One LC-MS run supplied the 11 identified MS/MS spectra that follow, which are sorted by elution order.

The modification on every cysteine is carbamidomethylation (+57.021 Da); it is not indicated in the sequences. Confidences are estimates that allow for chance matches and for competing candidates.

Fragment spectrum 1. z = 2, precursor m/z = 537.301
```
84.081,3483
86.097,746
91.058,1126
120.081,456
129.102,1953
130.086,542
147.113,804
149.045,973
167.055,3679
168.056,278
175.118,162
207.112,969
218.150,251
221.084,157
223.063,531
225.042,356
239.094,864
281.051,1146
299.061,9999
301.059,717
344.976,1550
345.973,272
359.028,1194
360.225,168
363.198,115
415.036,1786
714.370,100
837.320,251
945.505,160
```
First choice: KSDLGNVAAAK [strong, 90%]
Peak assignments: [(147.113, "y1"), (218.150, "y2"), (360.225, "y4"), (945.505, "y10"), (714.370, "b7"), (129.102, "y1-H2O"), (130.086, "y1-NH3"), (84.081, "K-NH3 immonium"), (86.097, "L/I immonium")]

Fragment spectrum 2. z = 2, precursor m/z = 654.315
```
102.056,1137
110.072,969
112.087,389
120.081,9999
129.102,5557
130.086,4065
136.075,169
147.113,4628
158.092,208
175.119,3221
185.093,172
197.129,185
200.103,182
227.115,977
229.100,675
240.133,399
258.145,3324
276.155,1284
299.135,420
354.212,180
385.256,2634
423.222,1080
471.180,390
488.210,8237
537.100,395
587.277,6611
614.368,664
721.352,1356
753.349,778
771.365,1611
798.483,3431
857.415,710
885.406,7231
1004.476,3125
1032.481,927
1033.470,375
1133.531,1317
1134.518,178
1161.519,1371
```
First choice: SREDVPSNFEK [very strong, 99%]
Peak assignments: [(147.113, "y1"), (276.155, "y2"), (423.222, "y3"), (721.352, "y6"), (488.210, "b4"), (587.277, "b5"), (771.365, "b7"), (885.406, "b8"), (1032.481, "b9"), (1161.519, "b10"), (129.102, "y1-H2O"), (130.086, "y1-NH3"), (258.145, "y2-H2O"), (227.115, "b2-NH3"), (471.180, "b4-NH3"), (753.349, "b7-H2O"), (857.415, "a8"), (1004.476, "a9"), (185.093, "internal-PS"), (197.129, "internal-VP"), (299.135, "internal-PSN"), (102.056, "E immonium"), (112.087, "R-NH3 immonium"), (120.081, "F immonium")]

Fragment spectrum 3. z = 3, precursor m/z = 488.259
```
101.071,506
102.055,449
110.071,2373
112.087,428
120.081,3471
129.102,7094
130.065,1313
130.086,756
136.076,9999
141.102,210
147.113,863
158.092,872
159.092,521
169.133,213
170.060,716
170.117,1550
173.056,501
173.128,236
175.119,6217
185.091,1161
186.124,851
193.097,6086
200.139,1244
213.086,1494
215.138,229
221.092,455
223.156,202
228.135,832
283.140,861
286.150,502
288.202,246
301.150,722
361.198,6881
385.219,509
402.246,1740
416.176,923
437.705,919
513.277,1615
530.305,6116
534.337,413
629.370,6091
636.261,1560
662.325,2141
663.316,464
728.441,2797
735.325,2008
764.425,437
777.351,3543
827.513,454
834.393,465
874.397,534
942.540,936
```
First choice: GYDGKDVVVQNLR [very strong, 99%]
Peak assignments: [(175.119, "y1"), (288.202, "y2"), (402.246, "y3"), (530.305, "y4"), (629.370, "y5"), (728.441, "y6"), (827.513, "y7"), (942.540, "y8"), (221.092, "b2"), (636.261, "b6"), (735.325, "b7"), (834.393, "b8"), (158.092, "y1-NH3"), (385.219, "y3-NH3"), (513.277, "y4-NH3"), (193.097, "a2"), (173.056, "internal-DG"), (186.124, "internal-GK"), (200.139, "internal-VQ-CO"), (228.135, "internal-VQ"), (301.150, "internal-DGK"), (416.176, "internal-DGKD"), (101.071, "Q immonium"), (112.087, "R-NH3 immonium"), (136.076, "Y immonium")]

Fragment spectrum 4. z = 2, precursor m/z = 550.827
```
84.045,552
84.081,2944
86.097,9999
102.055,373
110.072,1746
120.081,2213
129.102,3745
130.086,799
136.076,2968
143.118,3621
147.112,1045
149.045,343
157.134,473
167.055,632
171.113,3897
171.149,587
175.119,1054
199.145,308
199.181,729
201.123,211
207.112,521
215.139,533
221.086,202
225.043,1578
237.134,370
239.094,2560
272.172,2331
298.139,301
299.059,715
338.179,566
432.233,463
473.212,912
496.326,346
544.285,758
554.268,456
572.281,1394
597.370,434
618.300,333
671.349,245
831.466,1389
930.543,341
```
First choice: VAVSFTHVIK [very strong, 99%]
Peak assignments: [(147.112, "y1"), (496.326, "y4"), (597.370, "y5"), (831.466, "y7"), (930.543, "y8"), (171.113, "b2"), (129.102, "y1-H2O"), (130.086, "y1-NH3"), (143.118, "a2"), (237.134, "internal-HV"), (338.179, "internal-THV"), (473.212, "internal-SFTH"), (84.081, "K-NH3 immonium"), (86.097, "L/I immonium"), (110.072, "H immonium"), (120.081, "F immonium")]

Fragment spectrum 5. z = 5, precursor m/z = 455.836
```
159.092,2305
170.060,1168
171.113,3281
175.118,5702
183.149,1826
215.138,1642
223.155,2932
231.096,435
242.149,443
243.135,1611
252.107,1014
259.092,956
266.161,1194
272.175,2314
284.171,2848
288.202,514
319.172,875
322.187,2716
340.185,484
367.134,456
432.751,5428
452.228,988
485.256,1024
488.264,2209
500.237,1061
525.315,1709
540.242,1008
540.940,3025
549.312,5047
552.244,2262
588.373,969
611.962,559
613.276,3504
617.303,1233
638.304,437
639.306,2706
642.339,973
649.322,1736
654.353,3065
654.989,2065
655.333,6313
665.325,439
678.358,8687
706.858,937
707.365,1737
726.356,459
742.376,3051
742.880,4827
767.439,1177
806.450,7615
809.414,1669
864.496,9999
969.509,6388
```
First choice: AAGILDNHAEGEKYKENFLR [very strong, 99%]
Peak assignments: [(175.118, "y1"), (288.202, "y2"), (549.312, "y4"), (678.358, "y5"), (806.450, "y6"), (969.509, "y7"), (485.256, "y7²⁺"), (642.339, "y10²⁺"), (706.858, "y11²⁺"), (742.376, "y12²⁺"), (540.940, "y13³⁺"), (617.303, "y15³⁺"), (654.989, "y16³⁺"), (655.333, "b7"), (638.304, "b7-NH3"), (452.228, "precursor-H2O⁵⁺"), (171.113, "internal-GI"), (252.107, "internal-NH"), (367.134, "internal-DNH"), (742.880, "y12²⁺ M+1")]
Looks chimeric with: AGLEEPLEQIHK (3+, m/z 455.25): b3 242.149, y2 284.171, y4 525.315, y5 654.353, y6 767.439

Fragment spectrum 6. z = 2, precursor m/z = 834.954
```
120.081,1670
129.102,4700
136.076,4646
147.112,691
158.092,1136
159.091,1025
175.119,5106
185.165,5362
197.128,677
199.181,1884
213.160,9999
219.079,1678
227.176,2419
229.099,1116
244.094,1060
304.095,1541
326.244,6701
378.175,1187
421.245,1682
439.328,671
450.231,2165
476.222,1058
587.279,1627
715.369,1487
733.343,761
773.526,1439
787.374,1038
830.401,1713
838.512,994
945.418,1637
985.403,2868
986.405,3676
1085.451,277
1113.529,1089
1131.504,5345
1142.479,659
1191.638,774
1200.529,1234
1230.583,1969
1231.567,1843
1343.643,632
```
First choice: VLLLVWDDKTSHDK [very strong, 99%]
Peak assignments: [(147.112, "y1"), (587.279, "y5"), (715.369, "y6"), (830.401, "y7"), (945.418, "y8"), (1131.504, "y9"), (1230.583, "y10"), (1343.643, "y11"), (213.160, "b2"), (326.244, "b3"), (439.328, "b4"), (129.102, "y1-H2O"), (185.165, "a2"), (199.181, "internal-LL-CO"), (227.176, "internal-LL"), (159.091, "W immonium")]

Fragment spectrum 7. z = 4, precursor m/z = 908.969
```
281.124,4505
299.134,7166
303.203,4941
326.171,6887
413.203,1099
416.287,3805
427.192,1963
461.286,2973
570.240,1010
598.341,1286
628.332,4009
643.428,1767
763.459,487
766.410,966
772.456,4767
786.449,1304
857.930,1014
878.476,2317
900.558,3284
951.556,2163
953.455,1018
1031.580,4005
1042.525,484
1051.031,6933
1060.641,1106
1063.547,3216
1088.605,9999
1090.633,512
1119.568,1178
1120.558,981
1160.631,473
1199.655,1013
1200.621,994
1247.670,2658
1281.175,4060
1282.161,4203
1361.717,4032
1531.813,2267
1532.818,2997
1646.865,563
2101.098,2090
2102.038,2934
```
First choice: NTTQPLDSSKPLLHPVEEDGINSEMKENILGVK [strong, 90%]
Peak assignments: [(303.203, "y3"), (416.287, "y4"), (772.456, "y7"), (900.558, "y8"), (1031.580, "y9"), (1160.631, "y10"), (1247.670, "y11"), (1361.717, "y12"), (1531.813, "y14"), (766.410, "y14²⁺"), (1646.865, "y15"), (1051.031, "y19²⁺"), (1119.568, "y20²⁺"), (1281.175, "y23²⁺"), (1063.547, "y29³⁺"), (1532.818, "b14"), (2102.038, "b19"), (299.134, "b3-H2O"), (427.192, "b4-H2O"), (1042.525, "b19-H2O²⁺"), (326.171, "internal-PLD"), (413.203, "internal-PLDS"), (461.286, "internal-PLLH"), (570.240, "internal-PVEED"), (628.332, "internal-PLDSSK")]

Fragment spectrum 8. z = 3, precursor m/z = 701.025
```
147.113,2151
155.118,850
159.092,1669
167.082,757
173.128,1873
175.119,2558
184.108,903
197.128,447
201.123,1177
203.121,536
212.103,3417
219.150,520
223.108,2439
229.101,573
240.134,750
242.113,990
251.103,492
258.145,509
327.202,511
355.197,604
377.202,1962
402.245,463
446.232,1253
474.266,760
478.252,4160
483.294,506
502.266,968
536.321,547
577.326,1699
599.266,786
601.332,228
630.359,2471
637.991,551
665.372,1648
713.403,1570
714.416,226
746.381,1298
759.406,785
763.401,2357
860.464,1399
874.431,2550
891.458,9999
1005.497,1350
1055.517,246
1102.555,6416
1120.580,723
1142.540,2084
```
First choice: VMKPGSLFVSYEWVTTEK [very strong, 99%]
Peak assignments: [(147.113, "y1"), (377.202, "y3"), (478.252, "y4"), (577.326, "y5"), (763.401, "y6"), (1055.517, "y8"), (1142.540, "y9"), (713.403, "b7"), (860.464, "b8"), (258.145, "y2-H2O"), (746.381, "y6-NH3"), (874.431, "y7-H2O"), (203.121, "a2"), (242.113, "internal-PGS"), (355.197, "internal-PGSL"), (502.266, "internal-PGSLF"), (159.092, "W immonium")]

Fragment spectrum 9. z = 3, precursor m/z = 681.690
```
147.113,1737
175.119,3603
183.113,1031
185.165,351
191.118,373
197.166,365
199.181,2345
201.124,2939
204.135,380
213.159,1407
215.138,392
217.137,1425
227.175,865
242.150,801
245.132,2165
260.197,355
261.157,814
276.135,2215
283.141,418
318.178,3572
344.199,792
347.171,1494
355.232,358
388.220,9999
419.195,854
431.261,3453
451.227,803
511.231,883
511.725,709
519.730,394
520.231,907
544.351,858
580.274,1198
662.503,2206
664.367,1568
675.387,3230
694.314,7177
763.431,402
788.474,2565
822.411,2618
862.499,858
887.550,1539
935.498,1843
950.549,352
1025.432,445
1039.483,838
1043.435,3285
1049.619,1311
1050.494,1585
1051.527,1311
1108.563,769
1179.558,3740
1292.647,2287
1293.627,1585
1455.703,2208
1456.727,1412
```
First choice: KLAFQYLEDLKNEFER [very strong, 99%]
Peak assignments: [(175.119, "y1"), (451.227, "y3"), (580.274, "y4"), (694.314, "y5"), (822.411, "y6"), (935.498, "y7"), (1179.558, "y9"), (1292.647, "y10"), (1455.703, "y11"), (1108.563, "b9"), (675.387, "b11²⁺"), (347.171, "internal-AFQ")]

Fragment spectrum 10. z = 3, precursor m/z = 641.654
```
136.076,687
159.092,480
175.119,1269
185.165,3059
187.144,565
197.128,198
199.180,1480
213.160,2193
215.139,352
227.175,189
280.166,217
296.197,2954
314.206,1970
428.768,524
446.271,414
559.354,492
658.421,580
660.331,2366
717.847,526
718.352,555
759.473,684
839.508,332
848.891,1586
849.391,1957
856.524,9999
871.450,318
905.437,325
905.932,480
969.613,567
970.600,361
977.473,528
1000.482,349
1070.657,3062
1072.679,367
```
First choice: IIFDDYREAYYWLR [very strong, 99%]
Peak assignments: [(175.119, "y1"), (871.450, "y6"), (1000.482, "y7"), (660.331, "y9²⁺"), (717.847, "y10²⁺"), (848.891, "y12²⁺"), (905.437, "y13²⁺"), (227.175, "b2"), (199.180, "a2"), (136.076, "Y immonium"), (159.092, "W immonium"), (718.352, "y10²⁺ M+1"), (849.391, "y12²⁺ M+1"), (905.932, "y13²⁺ M+1")]
Looks chimeric with: VLTLPTVLTLGR (2+, m/z 641.91): b2 213.160, b3 314.206, y4 446.271, y5 559.354, y6 658.421, y7 759.473, y8 856.524, y9 969.613, y10 1070.657

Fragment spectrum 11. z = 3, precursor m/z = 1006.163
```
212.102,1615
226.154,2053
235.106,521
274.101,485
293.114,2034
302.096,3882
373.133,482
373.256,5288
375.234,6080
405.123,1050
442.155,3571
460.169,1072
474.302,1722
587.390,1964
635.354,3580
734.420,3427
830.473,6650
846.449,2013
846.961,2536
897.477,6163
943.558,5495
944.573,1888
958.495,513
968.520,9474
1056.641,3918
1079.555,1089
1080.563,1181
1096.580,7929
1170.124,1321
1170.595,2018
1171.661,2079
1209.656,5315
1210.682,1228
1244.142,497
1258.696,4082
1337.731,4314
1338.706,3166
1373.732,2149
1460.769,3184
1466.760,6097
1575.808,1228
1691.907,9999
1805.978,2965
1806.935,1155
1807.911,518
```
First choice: ASADDAFYELQNPKEQIQAYVFDVVR [very strong, 99%]
Peak assignments: [(373.256, "y3"), (635.354, "y5"), (734.420, "y6"), (897.477, "y7"), (968.520, "y8"), (1096.580, "y9"), (1209.656, "y10"), (1337.731, "y11"), (1466.760, "y12"), (1691.907, "y14"), (846.449, "y14²⁺"), (1805.978, "y15"), (1170.124, "y19²⁺"), (460.169, "b5"), (1079.555, "y9-NH3"), (958.495, "y16-H2O²⁺"), (212.102, "b3-H2O"), (442.155, "b5-H2O"), (226.154, "internal-PK"), (235.106, "internal-AY"), (274.101, "internal-SAD"), (293.114, "internal-YE"), (302.096, "internal-ADD"), (373.133, "internal-ADDA"), (1080.563, "y9-NH3 M+1")]

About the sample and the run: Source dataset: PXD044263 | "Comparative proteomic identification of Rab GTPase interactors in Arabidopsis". The sample comes from Arabidopsis thaliana. Liquid-grown seedling roots treated with NAA; DTSSP crosslinking, microsome solubilisation in CHAPS, anti-GFP magnetic bead co-IP; short SDS-PAGE, in-gel trypsin digestion; C18 nanoLC 60 min gradient, Q Exactive HF, top-12 HCD. The sample: strain: Col-0; material: roots; treatment: naphthyl acetic acid; dose: 5 µM; time: 3 days after treatment (17 days growth); medium: 0.3x Murashige and Skoog, 1% sucrose, liquid; extract: anti-GFP co-immunoprecipitation of crosslinked microsomes. The proteins were cleaved with trypsin.